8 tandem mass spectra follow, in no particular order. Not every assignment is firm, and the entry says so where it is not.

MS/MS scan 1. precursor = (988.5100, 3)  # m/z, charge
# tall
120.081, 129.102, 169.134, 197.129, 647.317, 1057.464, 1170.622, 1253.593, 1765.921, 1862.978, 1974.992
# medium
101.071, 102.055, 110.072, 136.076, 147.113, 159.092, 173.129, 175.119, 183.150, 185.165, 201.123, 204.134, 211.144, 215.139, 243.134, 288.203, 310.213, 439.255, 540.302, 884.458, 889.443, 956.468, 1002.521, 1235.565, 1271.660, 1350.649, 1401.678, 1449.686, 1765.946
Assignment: TPESSPLDTEPVPVIETPALELPC(cam)SVGK via the M+1 peak
Estimated probability: 0.90
Modifications: carbamidomethylation on C24; Calculated monoisotopic mass: 2961.4893 Da; Backbone bonds with an ion: 11 of 27
Annotation: 1170.622 -> y11 | 1253.593 -> b12 | 647.317 -> y6 | 197.129 -> internal PV | 169.134 -> internal PV-CO | 129.102 -> y1-H2O | 1057.464 -> b10 | 1235.565 -> b12-H2O | 439.255 -> internal PVIE | 889.443 -> y8 | 1271.660 -> y12 | 1002.521 -> y9 | 211.144 -> internal PL | 310.213 -> internal PVI | 1449.686 -> b14 | 183.150 -> internal PL-CO | 204.134 -> y2 | 1350.649 -> b13 | 540.302 -> internal PVIET | 243.134 -> internal IE | 215.139 -> internal IE-CO | 102.055 -> imm(E) | 147.113 -> y1

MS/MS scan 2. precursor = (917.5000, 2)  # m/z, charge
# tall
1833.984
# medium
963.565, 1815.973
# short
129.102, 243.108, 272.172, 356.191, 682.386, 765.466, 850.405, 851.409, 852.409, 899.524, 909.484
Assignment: NQLDSGQKPTPPTVVPR
Estimated probability: 0.90
Modifications: none; Calculated monoisotopic mass: 1832.9745 Da; Backbone bonds with an ion: 6 of 16
Annotation: 1833.984 -> parent | 963.565 -> y9 | 765.466 -> y7 | 272.172 -> y2 | 243.108 -> b2 | 356.191 -> b3 | 682.386 -> y13(2+)

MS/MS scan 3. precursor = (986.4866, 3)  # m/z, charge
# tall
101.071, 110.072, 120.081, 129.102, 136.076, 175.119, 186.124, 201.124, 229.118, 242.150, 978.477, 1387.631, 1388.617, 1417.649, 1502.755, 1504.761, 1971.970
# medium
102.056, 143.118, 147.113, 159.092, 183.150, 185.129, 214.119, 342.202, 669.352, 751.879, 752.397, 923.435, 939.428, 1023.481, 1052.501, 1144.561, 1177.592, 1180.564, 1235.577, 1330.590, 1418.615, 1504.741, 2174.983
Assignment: DILQQALENSGLSSIPVSAHSTDC(cam)SQAK via the M+1 peak
Estimated probability: 0.90
Modifications: carbamidomethylation on C24; Calculated monoisotopic mass: 2955.4244 Da; Backbone bonds with an ion: 7 of 27; Protein match: Zinc finger protein 236 (ZNF236, A0A8V0XU08); Protein's organism: Gallus gallus
Annotation: 1387.631 -> y13 | 129.102 -> y1-H2O | 201.124 -> a2 | 101.071 -> imm(Q) | 229.118 -> b2 | 110.072 -> imm(H) | 1235.577 -> y24-NH3(2+) | 2174.983 -> y21 | 1144.561 -> y22(2+) | 102.056 -> imm(E) | 147.113 -> y1 | 1023.481 -> y20(2+) | 669.352 -> b6 | 342.202 -> b3

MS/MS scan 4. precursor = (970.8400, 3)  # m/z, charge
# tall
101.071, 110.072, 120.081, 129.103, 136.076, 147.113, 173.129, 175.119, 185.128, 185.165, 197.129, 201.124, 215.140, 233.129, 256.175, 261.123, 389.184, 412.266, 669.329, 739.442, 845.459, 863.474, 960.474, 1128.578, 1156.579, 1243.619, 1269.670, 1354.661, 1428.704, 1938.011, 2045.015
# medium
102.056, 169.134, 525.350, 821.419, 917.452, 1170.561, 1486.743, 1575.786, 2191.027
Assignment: SLAPEGGGSLEVMLSFLRMIGMMLNKK via the M+1 peak
Estimated probability: 0.50
Lower-ranked matches: SLAPEGGGSLEVMLSFLRMIGMMLN(deam)KK (0.05)
The 1 Da shift has two readings: isotope or deamidation.
Annotation (top candidate): 120.081 -> imm(F) | 129.103 -> y1-H2O | 1428.704 -> b15 | 173.129 -> a2 | 147.113 -> y1 | 201.124 -> b2 | 669.329 -> b8 | 1575.786 -> b16 | 102.056 -> imm(E)

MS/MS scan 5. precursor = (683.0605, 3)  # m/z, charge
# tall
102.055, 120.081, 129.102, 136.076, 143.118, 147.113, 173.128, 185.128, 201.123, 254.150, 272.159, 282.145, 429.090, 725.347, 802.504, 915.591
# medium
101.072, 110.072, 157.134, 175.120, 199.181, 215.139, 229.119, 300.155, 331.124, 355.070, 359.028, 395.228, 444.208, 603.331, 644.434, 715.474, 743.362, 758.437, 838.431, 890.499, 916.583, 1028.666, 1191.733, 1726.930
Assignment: (cam)-ELISNEIYLLSAVTALLK
Estimated probability: 0.35
Lower-ranked matches: E(cam)LISNEIYLLSAVTALLK (0.25)
Localization is not certain.
Annotation (top candidate): 136.076 -> imm(Y) | 802.504 -> y8 | 725.347 -> b6-H2O | 282.145 -> b2-H2O | 129.102 -> y1-H2O | 915.591 -> y9 | 201.123 -> internal IS | 173.128 -> internal IS-CO | 147.113 -> y1 | 272.159 -> a2 | 102.055 -> imm(E) | 185.128 -> internal AL | 331.124 -> internal SNE | 1028.666 -> y10 | 743.362 -> b6 | 395.228 -> b3-H2O | 644.434 -> y6 | 1191.733 -> y11 | 715.474 -> y7 | 300.155 -> b2 | 444.208 -> internal ISNE | 157.134 -> internal AL-CO | 838.431 -> b7-H2O

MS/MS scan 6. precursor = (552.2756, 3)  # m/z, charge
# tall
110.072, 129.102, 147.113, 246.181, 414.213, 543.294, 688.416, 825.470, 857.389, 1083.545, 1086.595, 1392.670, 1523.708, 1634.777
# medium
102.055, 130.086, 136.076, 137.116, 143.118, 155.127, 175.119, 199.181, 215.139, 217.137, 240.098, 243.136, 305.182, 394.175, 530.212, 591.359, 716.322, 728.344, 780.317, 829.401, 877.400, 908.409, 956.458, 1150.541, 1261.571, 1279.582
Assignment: KMIEIEKEQESC(cam)K via the M+3 peak
Estimated probability: 0.99
Modifications: carbamidomethylation on C12; Calculated monoisotopic mass: 1650.7957 Da; Backbone bonds with an ion: 8 of 12
Annotation: 129.102 -> y1-H2O | 147.113 -> y1 | 1523.708 -> y12 | 1392.670 -> y11 | 1279.582 -> y10 | 130.086 -> y1-NH3 | 908.409 -> y7 | 780.317 -> y6 | 1150.541 -> y9 | 102.055 -> imm(E) | 1261.571 -> y10-H2O | 394.175 -> y3

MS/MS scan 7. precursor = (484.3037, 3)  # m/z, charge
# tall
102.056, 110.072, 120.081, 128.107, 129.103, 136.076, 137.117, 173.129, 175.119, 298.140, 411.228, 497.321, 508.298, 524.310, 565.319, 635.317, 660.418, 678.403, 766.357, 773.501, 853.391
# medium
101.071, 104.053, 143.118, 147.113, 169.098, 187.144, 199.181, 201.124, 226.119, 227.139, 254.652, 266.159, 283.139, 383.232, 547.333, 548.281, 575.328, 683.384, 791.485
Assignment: LK(+8)PAEILLGPQQK(+8)
Estimated probability: 0.90
Modifications: a heavy SILAC label on K2 and a heavy SILAC label on K13; Calculated monoisotopic mass: 1449.8890 Da; Backbone bonds with an ion: 5 of 12; Protein match: Marker of proliferation Ki-67 (MKI67, A0A8V0XI12); Protein's organism: Gallus gallus
Annotation: 565.319 -> y5 | 678.403 -> y6 | 137.117 -> y1-H2O | 660.418 -> b6 | 508.298 -> y4 | 773.501 -> b7 | 298.140 -> internal PAE | 102.056 -> imm(E) | 524.310 -> internal PAEIL | 101.071 -> imm(Q) | 547.333 -> b5 | 254.652 -> y4(2+) | 283.139 -> internal GPQ | 791.485 -> y7 | 266.159 -> y2-NH3

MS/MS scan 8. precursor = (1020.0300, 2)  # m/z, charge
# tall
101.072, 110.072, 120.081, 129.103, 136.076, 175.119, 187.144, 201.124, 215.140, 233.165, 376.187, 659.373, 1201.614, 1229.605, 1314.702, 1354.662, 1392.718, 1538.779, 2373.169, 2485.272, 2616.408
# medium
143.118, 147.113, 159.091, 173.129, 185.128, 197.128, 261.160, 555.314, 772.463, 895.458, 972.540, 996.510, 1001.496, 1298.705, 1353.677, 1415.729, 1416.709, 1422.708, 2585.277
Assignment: FLDFTTLNDAELPGSSAIK
Estimated probability: 0.90
Modifications: none; Calculated monoisotopic mass: 2038.0259 Da; Backbone bonds with an ion: 9 of 18; Protein match: Raftlin (RFTN1, Q7SZI5); Protein's organism: Gallus gallus
Annotation: 659.373 -> y7 | 120.081 -> imm(F) | 1201.614 -> y12 | 129.103 -> y1-H2O | 1314.702 -> y13 | 376.187 -> b3 | 233.165 -> a2 | 972.540 -> y10 | 772.463 -> y8 | 1415.729 -> y14 | 147.113 -> y1 | 261.160 -> b2

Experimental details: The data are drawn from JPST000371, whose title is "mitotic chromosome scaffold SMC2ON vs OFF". The biological material was derived from Gallus gallus. Mitotic chromosome scaffolds isolated from SILAC-labelled cells with SMC2 on or off, mixed, digested and analysed by LC-MS/MS with HCD on an LTQ Orbitrap Velos. The digestion used trypsin. The measurements were made on LTQ Orbitrap Velos.